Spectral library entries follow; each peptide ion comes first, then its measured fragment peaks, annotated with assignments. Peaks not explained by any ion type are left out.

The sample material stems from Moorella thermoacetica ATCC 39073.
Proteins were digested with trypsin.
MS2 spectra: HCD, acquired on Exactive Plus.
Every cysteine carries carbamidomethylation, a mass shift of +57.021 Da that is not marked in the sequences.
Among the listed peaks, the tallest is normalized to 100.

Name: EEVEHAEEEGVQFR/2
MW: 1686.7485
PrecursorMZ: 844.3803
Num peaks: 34
175.119 21 y1
209.104 11 int HA
229.118 6 int EV
231.096 10 a2
241.080 9 b2-H2O
249.098 8 int EH-H2O
259.092 37 b2
267.108 11 int EH
322.186 8 y2
340.150 13 b3-H2O
358.160 9 b3
450.245 14 y3
596.267 16 a5
601.282 72 y10²⁺
606.247 19 b5-H2O
606.334 29 y5
624.262 22 b5
656.798 12 y11-H2O²⁺
665.803 9 y11²⁺
666.306 10 y11²⁺ M+1
677.285 8 b6-H2O
695.295 17 b6
715.338 14 y12²⁺
735.376 25 y6
806.327 6 b7-H2O
824.341 10 b7
835.374 65 prec-H2O²⁺
864.420 32 y7
975.444 7 y8-H2O
993.462 68 y8
1064.500 100 y9
1082.426 6 b9
1201.556 41 y10
1330.596 19 y11
Est. probability: 99%

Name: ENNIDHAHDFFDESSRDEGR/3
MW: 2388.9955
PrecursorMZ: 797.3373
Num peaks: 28
175.119 27 y1
209.103 10 int HA
226.082 19 b2-H2O
232.140 53 y2
244.092 28 b2
340.125 24 b3-H2O
358.135 33 b3
361.182 48 y3
403.691 16 y7²⁺
468.212 65 y8²⁺
672.793 50 y11²⁺
678.294 14 y17³⁺
705.289 14 b6-H2O
716.308 17 y18³⁺
730.305 26 y12²⁺
754.323 10 y19³⁺
754.659 18 y19³⁺ M+1
791.336 100 prec-H2O³⁺
794.343 13 b7
834.354 67 y14²⁺
894.376 13 y15-NH3²⁺
902.884 67 y15²⁺
935.411 13 y8
951.885 13 y16-NH3²⁺
960.396 55 y16²⁺
1015.416 11 b17²⁺
1016.940 14 y17²⁺
1046.427 11 b9
Est. probability: 99%

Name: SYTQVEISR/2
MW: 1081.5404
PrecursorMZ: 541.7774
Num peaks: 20
84.045 13 imm. E-H2O
86.097 47 imm. L/I
101.071 8 imm. Q
102.055 5 imm. E
136.076 24 imm. Y
175.119 23 y1
212.103 7 int TQ-H2O
223.108 100 a2
230.113 20 int TQ
251.103 23 b2
262.151 10 y2
334.139 5 b3-H2O
352.150 5 b3
357.201 5 y6-H2O²⁺
375.235 13 y3
504.278 31 y4
603.346 41 y5
714.380 8 y6-NH3
731.404 20 y6
832.452 40 y7
Est. probability: 99%

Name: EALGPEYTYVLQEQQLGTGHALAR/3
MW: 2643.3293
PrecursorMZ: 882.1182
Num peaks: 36
183.076 23 b2-H2O
199.107 12 int PE-CO
201.087 56 b2
227.102 36 int PE
242.149 11 int LQ
246.156 16 y2
258.108 11 int QE
265.118 11 int YT
268.165 10 int LGP
284.123 28 int GPE
296.160 22 b3-H2O
353.182 10 b4-H2O
359.239 13 y3
371.192 10 b4
390.165 19 int PEY
430.276 19 y4
567.334 13 y5
624.356 26 y6
696.357 13 y13-NH3²⁺
704.866 10 y13²⁺
725.408 16 y7
753.341 14 int PEYTYV
761.409 24 y14²⁺
782.425 100 y8
810.943 17 y15²⁺
892.476 19 y16²⁺
895.510 49 y9
942.998 21 y17²⁺
1023.568 34 y10
1137.578 17 y20²⁺
1151.626 30 y11
1166.089 18 y21²⁺
1280.668 39 y12
1408.725 35 y13
1521.807 40 y14
1620.874 14 y15
Est. probability: 99%

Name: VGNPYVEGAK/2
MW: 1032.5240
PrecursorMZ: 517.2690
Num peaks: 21
72.081 100 imm. V
84.045 16 imm. E-H2O
84.081 16 imm. K-NH3
87.056 48 imm. N
102.055 32 imm. E
129.102 30 a2
130.086 8 y1-NH3
136.076 21 imm. Y
147.113 15 y1
157.097 28 b2
233.128 7 int PY-CO
261.123 10 int PY
271.139 16 b3
275.171 25 y3
382.200 39 y7²⁺
386.203 6 y4-H2O
404.213 16 y4
503.282 18 y5
666.345 14 y6
763.397 52 y7
934.460 13 y9
Est. probability: 99%

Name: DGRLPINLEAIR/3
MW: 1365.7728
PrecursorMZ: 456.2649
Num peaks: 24
102.055 9 imm. E
158.092 11 y1-NH3
175.119 59 y1
200.139 15 int IN-CO
228.134 10 int IN
270.150 78 b5²⁺
271.177 9 y2-NH3
288.203 15 y2
329.156 28 b3
342.214 7 y3-NH3
359.240 95 y3
375.202 7 b7-NH3²⁺
383.713 7 b7²⁺
414.246 16 a4
442.240 85 b4
470.272 17 y4-H2O
488.282 100 y4
539.298 7 b5
601.367 54 y5
624.382 26 a6
652.377 49 b6
698.384 21 y6-NH3
715.409 58 y6
766.419 56 b7
Est. probability: 99%